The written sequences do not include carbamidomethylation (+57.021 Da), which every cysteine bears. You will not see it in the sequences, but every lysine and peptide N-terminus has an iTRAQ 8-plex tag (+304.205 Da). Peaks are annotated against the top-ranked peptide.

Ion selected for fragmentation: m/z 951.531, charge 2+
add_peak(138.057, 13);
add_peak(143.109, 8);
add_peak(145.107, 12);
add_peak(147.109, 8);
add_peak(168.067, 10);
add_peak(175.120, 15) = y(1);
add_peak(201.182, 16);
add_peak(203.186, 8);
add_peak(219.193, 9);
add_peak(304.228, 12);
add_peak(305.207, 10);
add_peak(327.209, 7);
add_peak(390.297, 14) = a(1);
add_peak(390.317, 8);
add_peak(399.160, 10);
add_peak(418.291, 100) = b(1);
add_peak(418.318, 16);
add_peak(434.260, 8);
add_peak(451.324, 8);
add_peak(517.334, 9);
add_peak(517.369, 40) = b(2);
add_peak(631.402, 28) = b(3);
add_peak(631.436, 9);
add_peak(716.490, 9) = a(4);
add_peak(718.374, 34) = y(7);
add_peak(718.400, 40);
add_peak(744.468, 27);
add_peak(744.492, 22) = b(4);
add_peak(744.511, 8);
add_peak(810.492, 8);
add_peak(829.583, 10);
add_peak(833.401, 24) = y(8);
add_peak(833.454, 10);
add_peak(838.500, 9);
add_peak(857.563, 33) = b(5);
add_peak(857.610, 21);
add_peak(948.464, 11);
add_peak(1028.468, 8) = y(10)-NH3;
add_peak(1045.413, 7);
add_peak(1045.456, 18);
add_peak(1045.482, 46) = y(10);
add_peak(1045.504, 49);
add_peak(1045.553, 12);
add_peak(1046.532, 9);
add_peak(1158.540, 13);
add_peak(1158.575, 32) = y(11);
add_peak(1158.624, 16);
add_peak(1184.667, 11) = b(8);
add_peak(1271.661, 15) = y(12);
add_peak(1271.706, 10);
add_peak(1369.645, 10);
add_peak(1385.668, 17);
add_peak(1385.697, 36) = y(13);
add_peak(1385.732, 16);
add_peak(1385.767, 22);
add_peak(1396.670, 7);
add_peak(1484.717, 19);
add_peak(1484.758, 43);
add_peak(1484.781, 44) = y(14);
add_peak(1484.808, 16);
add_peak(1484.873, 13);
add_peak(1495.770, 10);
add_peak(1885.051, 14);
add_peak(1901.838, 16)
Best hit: IVNLLPDDAVNSATR
Conf.: firm
Mods: only the fixed ones; Formula: C75[13C]7H140N23[15N]O27; Share of listed intensity explained: 44%; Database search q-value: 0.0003; Protein match: Serpin B10 (SERPINB10, A0ABI7X796); Species: Felis catus

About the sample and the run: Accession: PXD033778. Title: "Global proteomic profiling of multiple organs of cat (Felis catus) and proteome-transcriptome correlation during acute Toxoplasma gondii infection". The biological material was derived from Felis catus. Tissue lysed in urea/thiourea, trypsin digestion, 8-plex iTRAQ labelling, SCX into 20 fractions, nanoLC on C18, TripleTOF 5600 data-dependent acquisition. Recorded for this sample: time: 7 days post-infection. Proteins were digested with trypsin. The data come from TripleTOF 5600.